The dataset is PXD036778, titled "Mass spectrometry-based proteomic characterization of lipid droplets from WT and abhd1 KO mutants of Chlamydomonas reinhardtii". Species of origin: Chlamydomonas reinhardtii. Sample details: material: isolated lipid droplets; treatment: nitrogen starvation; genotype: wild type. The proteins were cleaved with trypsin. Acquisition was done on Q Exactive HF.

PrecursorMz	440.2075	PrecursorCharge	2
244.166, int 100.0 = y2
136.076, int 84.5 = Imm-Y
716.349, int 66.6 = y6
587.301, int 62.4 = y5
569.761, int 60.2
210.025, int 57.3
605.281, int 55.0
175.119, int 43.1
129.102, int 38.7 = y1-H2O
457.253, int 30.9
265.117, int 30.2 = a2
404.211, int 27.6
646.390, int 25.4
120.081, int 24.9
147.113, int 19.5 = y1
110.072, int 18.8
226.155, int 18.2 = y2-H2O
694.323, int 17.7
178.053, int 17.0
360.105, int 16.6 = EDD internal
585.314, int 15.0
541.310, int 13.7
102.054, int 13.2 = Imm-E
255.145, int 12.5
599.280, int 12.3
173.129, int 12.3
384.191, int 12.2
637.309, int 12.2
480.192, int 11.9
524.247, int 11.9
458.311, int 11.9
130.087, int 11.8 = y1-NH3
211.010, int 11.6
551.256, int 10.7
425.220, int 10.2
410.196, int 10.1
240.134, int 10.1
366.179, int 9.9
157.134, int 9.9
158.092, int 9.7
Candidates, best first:
- YEDDLPK (prob. 0.98)
Mods: none
Molecular formula: C39H58N8O15
Explained intensity: 44%
Bond coverage: 4 of 6
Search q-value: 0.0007
Organism: Chlamydomonas reinhardtii
Precursor neutral mass: 878.400 Da
Residues the ladder does not order: D3-L5